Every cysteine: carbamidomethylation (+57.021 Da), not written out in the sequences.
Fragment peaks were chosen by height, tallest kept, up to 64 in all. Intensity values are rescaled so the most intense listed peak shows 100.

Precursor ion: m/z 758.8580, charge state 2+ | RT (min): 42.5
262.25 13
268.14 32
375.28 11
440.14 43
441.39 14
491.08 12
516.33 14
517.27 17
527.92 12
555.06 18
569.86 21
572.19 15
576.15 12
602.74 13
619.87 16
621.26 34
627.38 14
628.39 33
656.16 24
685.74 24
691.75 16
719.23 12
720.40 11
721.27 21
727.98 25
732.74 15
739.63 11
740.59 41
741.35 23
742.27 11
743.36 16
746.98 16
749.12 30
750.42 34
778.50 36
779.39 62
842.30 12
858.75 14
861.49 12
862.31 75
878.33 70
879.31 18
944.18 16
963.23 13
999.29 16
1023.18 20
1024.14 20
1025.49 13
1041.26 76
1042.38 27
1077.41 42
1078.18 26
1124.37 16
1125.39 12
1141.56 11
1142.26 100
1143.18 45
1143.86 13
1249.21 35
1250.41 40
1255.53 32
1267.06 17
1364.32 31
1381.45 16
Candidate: FNLTYVSHDGDDK(+6.02)
Reliability: 0.99
Modified residues: a heavy SILAC label on K13 | Monoisotopic mass: 1515.6937 Da | Share of listed intensity explained: 46% | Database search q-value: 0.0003 | From protein: Threonine--tRNA ligase 1, cytoplasmic (Tars1, Q9D0R2) | Protein positions: 570-582 | Taxon: Mus musculus | Stretches of unproven order: F1-N2, S7-H8, G10-D11
Labelled peaks:
ion	m/z
y10	1142.26
y9	1041.26
y8	878.33
y7	779.39
y10 iso1	1143.18
y4	440.14
b9	1077.41
b5-18	621.26
y11^2	628.39
y11	1255.53
y2	268.14
b12	1364.32
y9 iso1	1042.38
b6-17	721.27
y5	555.06
y8 iso1	879.31
y10-18	1124.37
b2	262.25
y10-18 iso1	1125.39
b3	375.28

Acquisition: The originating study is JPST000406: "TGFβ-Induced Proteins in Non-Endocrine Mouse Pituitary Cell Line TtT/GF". Sample: Mus musculus. Recorded for this sample: strain: TtT/GF; material: cultured cells; silac mix: vehicle (light) and SB431542 TGFβ receptor I inhibitor (heavy); fraction: fraction 3. Peptides were produced with trypsin as the protease. Source instrument: LTQ Orbitrap. Fragment tolerance: 0.5 m/z.